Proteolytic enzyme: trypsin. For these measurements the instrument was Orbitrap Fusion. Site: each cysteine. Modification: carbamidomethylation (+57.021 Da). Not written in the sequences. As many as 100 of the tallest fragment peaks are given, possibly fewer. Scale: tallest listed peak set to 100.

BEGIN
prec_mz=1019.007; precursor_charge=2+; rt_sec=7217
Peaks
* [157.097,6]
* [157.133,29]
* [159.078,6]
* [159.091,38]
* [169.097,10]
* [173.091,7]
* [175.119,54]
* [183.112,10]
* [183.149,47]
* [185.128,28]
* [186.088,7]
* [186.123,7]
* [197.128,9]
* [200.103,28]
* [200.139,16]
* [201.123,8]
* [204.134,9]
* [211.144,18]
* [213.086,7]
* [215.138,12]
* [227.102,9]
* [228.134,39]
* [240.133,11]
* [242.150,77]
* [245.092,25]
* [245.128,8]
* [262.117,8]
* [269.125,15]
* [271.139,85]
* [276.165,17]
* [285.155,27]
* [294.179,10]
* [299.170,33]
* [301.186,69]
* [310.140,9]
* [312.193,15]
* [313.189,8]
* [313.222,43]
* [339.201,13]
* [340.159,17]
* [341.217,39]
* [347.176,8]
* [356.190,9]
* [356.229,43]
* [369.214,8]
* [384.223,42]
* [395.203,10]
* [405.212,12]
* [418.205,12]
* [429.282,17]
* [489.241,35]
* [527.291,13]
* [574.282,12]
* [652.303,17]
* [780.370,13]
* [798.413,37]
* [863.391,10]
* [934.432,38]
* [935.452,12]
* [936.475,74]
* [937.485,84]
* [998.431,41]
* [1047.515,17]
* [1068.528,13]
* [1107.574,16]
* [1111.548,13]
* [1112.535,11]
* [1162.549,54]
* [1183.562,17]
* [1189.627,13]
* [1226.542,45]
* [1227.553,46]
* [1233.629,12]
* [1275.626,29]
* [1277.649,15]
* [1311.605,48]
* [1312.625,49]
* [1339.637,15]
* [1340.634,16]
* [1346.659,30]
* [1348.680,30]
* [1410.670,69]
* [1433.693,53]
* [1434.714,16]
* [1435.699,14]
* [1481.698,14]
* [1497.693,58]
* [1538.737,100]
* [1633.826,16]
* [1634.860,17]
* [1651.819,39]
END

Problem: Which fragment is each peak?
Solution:
| m/z | ion |
|---|---|
| 157.133 | a2 |
| 175.119 | y1 |
| 185.128 | b2 |
| 228.134 | int. GVA |
| 242.150 | b3 |
| 299.170 | int. VAQ |
| 313.222 | a4 |
| 341.217 | b4 |
| 356.190 | int. GVAQ |
| 418.205 | y3 |
| 489.241 | y4 |
| 652.303 | y5 |
| 780.370 | y6 |
| 934.432 | y8-CH4SO |
| 998.431 | y8 |
| 1047.515 | y9-CH4SO |
| 1162.549 | y10-CH4SO |
| 1226.542 | y10 |
| 1227.553 | y10 M+1 |
| 1275.626 | y11-CH4SO |
| 1339.637 | y11 |
| 1340.634 | y11 M+1 |
| 1346.659 | y12-CH4SO |
| 1410.670 | y12 |
| 1433.693 | y13-CH4SO |
| 1497.693 | y13 |

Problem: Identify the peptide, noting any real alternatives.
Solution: AIGVAQSALDIAM(ox)QYAQDR
Posterior probability: 99%

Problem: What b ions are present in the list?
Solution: b2, b3 and b4.

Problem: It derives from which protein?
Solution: Isobutyryl-CoA dehydrogenase (SPO0693, Q5LVK7, Ruegeria pomeroyi), residues 435 to 453.